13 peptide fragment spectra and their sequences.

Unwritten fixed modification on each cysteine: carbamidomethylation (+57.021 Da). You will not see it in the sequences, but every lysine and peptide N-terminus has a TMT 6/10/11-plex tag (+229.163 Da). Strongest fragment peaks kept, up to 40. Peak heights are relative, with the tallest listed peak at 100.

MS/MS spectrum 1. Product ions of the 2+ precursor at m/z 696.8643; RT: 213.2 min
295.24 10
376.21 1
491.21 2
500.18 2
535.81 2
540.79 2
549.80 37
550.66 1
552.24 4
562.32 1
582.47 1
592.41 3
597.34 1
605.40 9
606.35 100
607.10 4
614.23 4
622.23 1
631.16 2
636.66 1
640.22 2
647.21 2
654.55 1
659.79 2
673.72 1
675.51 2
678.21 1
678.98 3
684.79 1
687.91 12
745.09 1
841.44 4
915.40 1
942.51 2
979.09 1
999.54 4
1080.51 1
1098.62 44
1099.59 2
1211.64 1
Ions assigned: 295.24 y2; 552.24 y5; 841.44 b5; 942.51 b6; 999.54 b7; 1098.62 b8; 1211.64 b9; 687.91 parent-18(2+); 1099.59 b8 13C
Leading candidate: GLDYYTGVIY
Confidence in the match: 99%
Close rivals: none in contention
Explained intensity: 30%
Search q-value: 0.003

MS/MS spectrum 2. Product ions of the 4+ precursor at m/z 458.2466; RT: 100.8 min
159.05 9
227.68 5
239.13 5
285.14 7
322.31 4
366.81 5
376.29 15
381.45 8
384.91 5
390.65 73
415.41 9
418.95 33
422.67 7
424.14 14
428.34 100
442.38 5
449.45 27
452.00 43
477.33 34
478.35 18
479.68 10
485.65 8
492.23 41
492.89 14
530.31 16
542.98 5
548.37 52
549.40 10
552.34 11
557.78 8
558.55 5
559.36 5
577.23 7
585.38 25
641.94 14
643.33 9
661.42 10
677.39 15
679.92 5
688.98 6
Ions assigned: 376.29 y1; 477.33 y2; 239.13 y2(2+); 548.37 y3; 661.42 y4; 492.89 y6(2+); 688.98 y9(2+); 227.68 b2(2+); 285.14 b3(2+); 492.23 b6(2+); 585.38 b7(2+); 390.65 b7(3+); 641.94 b8(2+); 428.34 b8(3+); 677.39 b9(2+); 452.00 b9(3+); 485.65 b10(3+); 530.31 y3-18; 679.92 y9-18(2+); 424.14 y5(2+) or b5(2+); 159.05 imm(W); 549.40 y3 13C
Leading candidate: SHDYNHWLATK
Confidence in the match: 99%
Close rivals: none in contention
Explained intensity: 74%
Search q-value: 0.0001
From protein: Carbamoyl-phosphate synthase [ammonia], mitochondrial (Cps1, P07756)

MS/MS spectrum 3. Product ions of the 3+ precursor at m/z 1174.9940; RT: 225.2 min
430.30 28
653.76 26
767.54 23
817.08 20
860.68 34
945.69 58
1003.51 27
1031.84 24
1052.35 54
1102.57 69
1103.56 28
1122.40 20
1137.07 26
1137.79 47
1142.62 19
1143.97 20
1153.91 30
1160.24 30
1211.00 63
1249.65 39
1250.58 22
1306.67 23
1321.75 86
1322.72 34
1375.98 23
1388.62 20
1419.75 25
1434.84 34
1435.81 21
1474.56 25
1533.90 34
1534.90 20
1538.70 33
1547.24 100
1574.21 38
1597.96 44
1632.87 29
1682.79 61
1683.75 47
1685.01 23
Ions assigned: 1321.75 y9; 1434.84 y10; 1533.90 y11; 860.68 y13(2+); 1052.35 y18(2+); 1137.07 y20(2+); 1211.00 y21(2+); 1375.98 y24(2+); 1547.24 y28(2+); 1031.84 y28(3+); 430.30 b2; 1003.51 b8; 1102.57 b9; 1249.65 b10; 1306.67 b11; 653.76 b11(2+); 1419.75 b12; 1632.87 b15; 1388.62 b24(2+); 1474.56 b26(2+); 1538.70 b28(2+); 1574.21 b29(2+); 767.54 y11(2+) or b14(2+); 817.08 b15(2+) or y12(2+); 945.69 y15(2+) or b18(2+); 1103.56 b9 13C; 1250.58 b10 13C; 1322.72 y9 13C; 1435.81 y10 13C; 1534.90 y11 13C
Leading candidate: VTPGSTCAVFGLGGVGLSVVIGCKTAGAAK picked at isotope +1
Confidence in the match: 99%
Close rivals: none in contention
Explained intensity: 76%
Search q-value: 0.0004

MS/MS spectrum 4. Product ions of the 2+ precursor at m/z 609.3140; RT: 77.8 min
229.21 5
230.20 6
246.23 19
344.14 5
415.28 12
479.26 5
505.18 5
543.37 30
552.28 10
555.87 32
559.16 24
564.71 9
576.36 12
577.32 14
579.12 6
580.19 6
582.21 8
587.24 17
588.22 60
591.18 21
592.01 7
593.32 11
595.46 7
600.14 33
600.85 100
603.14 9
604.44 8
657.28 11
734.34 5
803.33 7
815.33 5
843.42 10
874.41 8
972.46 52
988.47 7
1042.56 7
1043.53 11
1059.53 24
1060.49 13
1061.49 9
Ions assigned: 246.23 y2; 803.33 y6; 874.41 y7; 344.14 b1; 415.28 b2; 543.37 b3; 843.42 b5; 972.46 b6; 1043.53 b7; 229.21 y2-17; 657.28 b4 or y5-18; 600.14 parent-18(2+)
Leading candidate: NAQNWEAR
Confidence in the match: 99%
Close rivals: none in contention
Explained intensity: 31%
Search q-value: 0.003
From protein: Glutathione synthetase (Gss, P46413)

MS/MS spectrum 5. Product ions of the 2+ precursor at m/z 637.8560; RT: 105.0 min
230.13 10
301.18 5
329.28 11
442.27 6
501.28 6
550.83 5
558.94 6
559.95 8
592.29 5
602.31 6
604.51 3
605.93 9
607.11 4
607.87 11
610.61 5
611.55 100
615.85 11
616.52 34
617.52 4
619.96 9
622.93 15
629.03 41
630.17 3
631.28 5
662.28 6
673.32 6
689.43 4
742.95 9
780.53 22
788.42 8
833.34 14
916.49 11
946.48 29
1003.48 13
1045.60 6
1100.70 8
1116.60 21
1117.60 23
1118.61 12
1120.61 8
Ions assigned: 673.32 y6; 833.34 y7; 946.48 y8; 329.28 b1; 442.27 b2; 602.31 b3; 689.43 b4; 788.42 b5; 916.49 b6; 1003.48 b7; 1100.70 b8; 301.18 a1; 629.03 parent-18(2+)
Leading candidate: VLCSVQSPR
Confidence in the match: 99%
Close rivals: none in contention
Explained intensity: 31%
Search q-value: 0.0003
From protein: Thiol S-methyltransferase TMT1B (Tmt1b, Q562C4)

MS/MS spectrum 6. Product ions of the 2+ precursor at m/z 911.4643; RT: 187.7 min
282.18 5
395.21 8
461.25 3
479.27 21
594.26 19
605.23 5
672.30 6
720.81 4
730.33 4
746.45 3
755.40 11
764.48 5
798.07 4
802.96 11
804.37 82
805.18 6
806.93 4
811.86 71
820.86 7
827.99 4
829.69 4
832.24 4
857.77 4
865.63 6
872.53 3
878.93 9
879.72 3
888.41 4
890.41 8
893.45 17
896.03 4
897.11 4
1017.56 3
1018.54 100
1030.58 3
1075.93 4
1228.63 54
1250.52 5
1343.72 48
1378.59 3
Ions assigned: 479.27 y4; 594.26 y5; 804.37 y7; 1250.52 y12; 1378.59 y13; 730.33 b5; 890.41 b6; 1018.54 b8; 1228.63 b10; 1343.72 b11; 461.25 y4-18; 872.53 b6-18; 805.18 y7 13C
Leading candidate: TLQGTCGAPIDPSIY
Confidence in the match: 99%
Close rivals: none in contention
Explained intensity: 62%
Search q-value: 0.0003
From protein: Cytochrome P450 2A2 (Cyp2a2, P15149)

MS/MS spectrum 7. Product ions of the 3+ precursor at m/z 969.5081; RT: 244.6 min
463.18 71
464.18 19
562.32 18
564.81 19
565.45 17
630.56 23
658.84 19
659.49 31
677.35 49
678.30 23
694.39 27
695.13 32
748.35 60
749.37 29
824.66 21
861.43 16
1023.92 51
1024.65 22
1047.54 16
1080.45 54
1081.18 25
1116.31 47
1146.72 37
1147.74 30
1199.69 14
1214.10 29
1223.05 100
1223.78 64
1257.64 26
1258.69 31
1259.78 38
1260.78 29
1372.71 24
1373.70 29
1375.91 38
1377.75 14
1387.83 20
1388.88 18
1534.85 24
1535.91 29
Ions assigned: 463.18 y3; 562.32 y4; 677.35 y5; 748.35 y6; 861.43 y7; 1047.54 y9; 1257.64 y11; 1372.71 y12; 824.66 y15(2+); 1146.72 b10; 1259.78 b11; 630.56 b11(2+); 1387.83 b13; 694.39 b13(2+); 1534.85 b14; 1023.92 b19(2+); 1080.45 b20(2+); 1223.05 b23(2+); 464.18 y3 13C; 678.30 y5 13C; 749.37 y6 13C; 1147.74 b10 13C; 1260.78 b11 13C; 1388.88 b13 13C
Leading candidate: LVSATSGTTVLGAFDPLDAIADVCQR
Confidence in the match: 90%
Close rivals: none in contention
Explained intensity: 64%
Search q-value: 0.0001
From protein: Cysteine sulfinic acid decarboxylase (Csad, Q64611)

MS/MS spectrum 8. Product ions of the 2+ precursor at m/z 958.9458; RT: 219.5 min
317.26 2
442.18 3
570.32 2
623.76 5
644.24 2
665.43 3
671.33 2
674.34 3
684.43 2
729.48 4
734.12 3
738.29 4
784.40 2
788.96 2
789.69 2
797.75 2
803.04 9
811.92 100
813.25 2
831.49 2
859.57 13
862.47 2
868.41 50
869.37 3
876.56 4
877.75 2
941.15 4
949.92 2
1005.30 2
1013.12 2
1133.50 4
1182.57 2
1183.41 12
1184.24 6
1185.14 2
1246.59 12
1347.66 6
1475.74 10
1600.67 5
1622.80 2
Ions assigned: 442.18 y3; 570.32 y4; 671.33 y5; 784.40 y6; 1600.67 y13; 317.26 b1; 644.24 b4; 1133.50 b8; 1246.59 b9; 1347.66 b10; 1475.74 b11; 1622.80 b12; 949.92 parent-18(2+)
Leading candidate: SPDDSCNQLTQFLY
Confidence in the match: 90%
Close rivals: none in contention
Explained intensity: 19%
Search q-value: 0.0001
From protein: Glycogen [starch] synthase, liver (Gys2, P17625)

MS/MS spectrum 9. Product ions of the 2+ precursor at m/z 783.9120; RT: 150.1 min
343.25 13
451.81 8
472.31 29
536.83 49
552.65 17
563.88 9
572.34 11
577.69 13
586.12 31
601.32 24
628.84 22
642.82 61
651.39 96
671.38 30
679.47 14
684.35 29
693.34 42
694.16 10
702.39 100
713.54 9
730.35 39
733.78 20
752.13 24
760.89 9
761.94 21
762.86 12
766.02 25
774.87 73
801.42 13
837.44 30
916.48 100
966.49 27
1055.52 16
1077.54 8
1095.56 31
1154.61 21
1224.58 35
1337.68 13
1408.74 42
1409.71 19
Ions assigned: 651.39 y5; 837.44 y7; 966.49 y8; 1095.56 y9; 1224.58 y10; 343.25 b1; 472.31 b2; 601.32 b3; 730.35 b4; 801.42 b5; 916.48 b6; 536.83 b7(2+); 642.82 b9(2+); 693.34 b10(2+); 1077.54 y9-18; 1055.52 b7-17; 1154.61 b8-17; 702.39 a4; 774.87 parent-18(2+)
Leading candidate: LEEEADRVITY
Confidence in the match: 99%
Close rivals: none in contention
Explained intensity: 68%
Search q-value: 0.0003
From protein: Cullin-4A (Cul4a, B2RYJ3)

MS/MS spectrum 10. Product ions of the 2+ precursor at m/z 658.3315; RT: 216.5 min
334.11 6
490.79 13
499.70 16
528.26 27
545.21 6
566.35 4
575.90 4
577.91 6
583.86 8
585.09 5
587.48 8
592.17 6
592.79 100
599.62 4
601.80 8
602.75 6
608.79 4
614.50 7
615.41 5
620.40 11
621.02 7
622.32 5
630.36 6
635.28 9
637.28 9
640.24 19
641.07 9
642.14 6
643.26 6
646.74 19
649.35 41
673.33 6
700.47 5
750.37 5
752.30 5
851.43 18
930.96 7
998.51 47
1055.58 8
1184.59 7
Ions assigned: 566.35 y5; 635.28 b3; 750.37 b4; 851.43 b5; 998.51 b6; 1055.58 b7; 1184.59 b8; 649.35 parent-18(2+)
Leading candidate: IEYDTFGEL
Confidence in the match: 99%
Close rivals: none in contention
Explained intensity: 28%
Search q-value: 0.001
From protein: Fumarate hydratase, mitochondrial (Fh, P14408)

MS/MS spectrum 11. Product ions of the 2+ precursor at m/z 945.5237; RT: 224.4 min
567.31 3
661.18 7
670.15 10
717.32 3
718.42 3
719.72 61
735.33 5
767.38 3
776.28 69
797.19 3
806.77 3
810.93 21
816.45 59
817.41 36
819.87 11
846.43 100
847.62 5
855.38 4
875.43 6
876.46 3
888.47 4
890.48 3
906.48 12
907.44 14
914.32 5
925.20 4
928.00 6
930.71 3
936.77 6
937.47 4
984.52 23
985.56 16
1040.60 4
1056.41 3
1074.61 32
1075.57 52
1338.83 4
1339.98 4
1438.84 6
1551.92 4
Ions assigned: 906.48 y9; 1074.61 y11; 717.32 b5; 816.45 b6; 984.52 b8; 1338.83 b12; 888.47 y9-18; 817.41 b6 13C; 985.56 b8 13C
Leading candidate: VGTETVPAPGSLVISAY
Confidence in the match: 90%
Close rivals: none in contention
Explained intensity: 30%
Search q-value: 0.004
From protein: Phosphoribosylformylglycinamidine synthase (Pfas, D4AB17)

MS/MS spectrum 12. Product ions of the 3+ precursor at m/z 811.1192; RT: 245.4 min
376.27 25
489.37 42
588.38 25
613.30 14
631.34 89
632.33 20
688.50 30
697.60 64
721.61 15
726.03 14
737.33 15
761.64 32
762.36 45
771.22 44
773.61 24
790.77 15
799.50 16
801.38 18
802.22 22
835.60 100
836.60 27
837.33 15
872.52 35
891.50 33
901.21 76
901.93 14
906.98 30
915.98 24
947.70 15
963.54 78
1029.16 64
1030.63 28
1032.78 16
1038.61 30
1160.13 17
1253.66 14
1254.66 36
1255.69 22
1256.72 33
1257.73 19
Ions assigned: 376.27 y1; 631.34 y4; 762.36 y5; 891.50 y6; 1038.61 y7; 588.38 y8(2+); 872.52 y13(2+); 1030.63 b7; 1256.72 b9; 697.60 b10(2+); 771.22 b11(2+); 835.60 b12(2+); 901.21 b13(2+); 613.30 y4-18; 688.50 b4 or b10-18(2+); 632.33 y4 13C; 1257.73 b9 13C
Leading candidate: MLTIVQDILHFEMPASK
Confidence in the match: 99%
Close rivals: none in contention
Explained intensity: 55%
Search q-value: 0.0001
From protein: Microsomal triglyceride transfer protein large subunit (Mttp, D4A1W8)

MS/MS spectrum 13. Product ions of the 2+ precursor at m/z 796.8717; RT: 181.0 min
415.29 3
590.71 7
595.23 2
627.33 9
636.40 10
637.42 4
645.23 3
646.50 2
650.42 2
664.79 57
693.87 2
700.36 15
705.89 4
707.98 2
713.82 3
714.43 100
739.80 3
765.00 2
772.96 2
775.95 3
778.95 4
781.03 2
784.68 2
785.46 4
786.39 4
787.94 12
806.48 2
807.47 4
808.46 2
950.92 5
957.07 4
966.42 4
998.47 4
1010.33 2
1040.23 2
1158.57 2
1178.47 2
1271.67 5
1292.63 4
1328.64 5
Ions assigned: 595.23 y5; 966.42 y8; 1178.47 y10; 1292.63 y11; 415.29 b2; 627.33 b4; 998.47 b7; 1158.57 b8; 1271.67 b9; 1328.64 b10; 787.94 parent-18(2+)
Leading candidate: ANPDPNCCLGVF
Confidence in the match: 90%
Close rivals: none in contention
Explained intensity: 16%
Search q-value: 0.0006
From protein: Transformer-2 protein homolog beta (Tra2b, P62997)

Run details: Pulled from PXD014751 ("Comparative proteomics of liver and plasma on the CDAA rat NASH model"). Taxon: Rattus norvegicus. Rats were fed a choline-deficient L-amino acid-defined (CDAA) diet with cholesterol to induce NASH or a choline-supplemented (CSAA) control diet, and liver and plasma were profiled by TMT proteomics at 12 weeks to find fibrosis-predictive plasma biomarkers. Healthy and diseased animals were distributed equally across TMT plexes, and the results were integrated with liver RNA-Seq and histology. The sample: strain: Han Wistar (RjHan:WI); time: 12 weeks on diet; diet: CDAA and CSAA animals mixed in one TMT plex. Enzyme used for proteolysis: trypsin. For these measurements the instrument was Orbitrap Fusion Lumos and fragmentation was done by CID. Fragments were measured at unit resolution, so match them within 0.5 m/z.